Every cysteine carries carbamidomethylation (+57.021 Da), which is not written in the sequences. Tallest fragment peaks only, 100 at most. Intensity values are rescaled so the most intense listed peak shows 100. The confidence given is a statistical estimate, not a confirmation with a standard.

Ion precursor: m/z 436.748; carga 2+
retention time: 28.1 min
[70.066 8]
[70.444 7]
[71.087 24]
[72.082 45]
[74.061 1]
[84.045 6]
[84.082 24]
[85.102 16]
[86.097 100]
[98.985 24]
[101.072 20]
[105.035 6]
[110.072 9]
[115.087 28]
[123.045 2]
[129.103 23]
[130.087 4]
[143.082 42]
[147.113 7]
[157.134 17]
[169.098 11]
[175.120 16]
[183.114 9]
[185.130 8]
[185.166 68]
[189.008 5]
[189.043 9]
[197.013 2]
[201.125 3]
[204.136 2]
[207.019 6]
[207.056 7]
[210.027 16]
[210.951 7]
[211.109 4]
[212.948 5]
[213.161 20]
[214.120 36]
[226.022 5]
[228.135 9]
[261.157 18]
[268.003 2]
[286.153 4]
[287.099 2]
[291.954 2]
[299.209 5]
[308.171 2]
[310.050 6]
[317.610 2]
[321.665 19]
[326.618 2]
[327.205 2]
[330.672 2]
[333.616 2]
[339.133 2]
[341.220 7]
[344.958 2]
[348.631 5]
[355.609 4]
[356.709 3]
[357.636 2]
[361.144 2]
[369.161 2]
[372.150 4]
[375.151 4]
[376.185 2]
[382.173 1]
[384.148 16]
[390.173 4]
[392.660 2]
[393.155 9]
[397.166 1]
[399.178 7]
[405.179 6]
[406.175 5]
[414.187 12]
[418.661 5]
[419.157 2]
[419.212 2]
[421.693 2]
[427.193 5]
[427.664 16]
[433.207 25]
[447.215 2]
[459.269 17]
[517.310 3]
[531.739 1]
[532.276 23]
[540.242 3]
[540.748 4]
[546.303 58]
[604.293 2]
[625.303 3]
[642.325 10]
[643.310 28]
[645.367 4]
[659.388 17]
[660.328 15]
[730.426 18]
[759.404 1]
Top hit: LVQVGDGGK (prob. 0.90)
Mods: none; Chemical formula: C37H65N11O13; Calculated mass: 871.4763 Da; Share of listed intensity explained: 43%; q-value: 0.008; Observed mass: 871.481 Da; Order not fixed by the main ion series: none
Ion assignments:
ion	m/z
L/I immonium	86.097
a2	185.166
V immonium	72.082
y7-NH3	643.310
y5	433.207
K-NH3 immonium	84.082
y1-H2O	129.103
y6	532.276
b2	213.161
Q immonium	101.072
y7-H2O^2+	321.665
y3	261.157
y7	660.328
y7-H2O	642.325
y1	147.113
b3	341.220
Q-NH3 immonium	84.045
y1-NH3	130.087
y2	204.136
internal VQV	327.205
y4	376.185
y7^2+	330.672
internal GDGG	287.099
y8	759.404

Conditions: The enzyme used for digestion was trypsin. The data come from Q Exactive.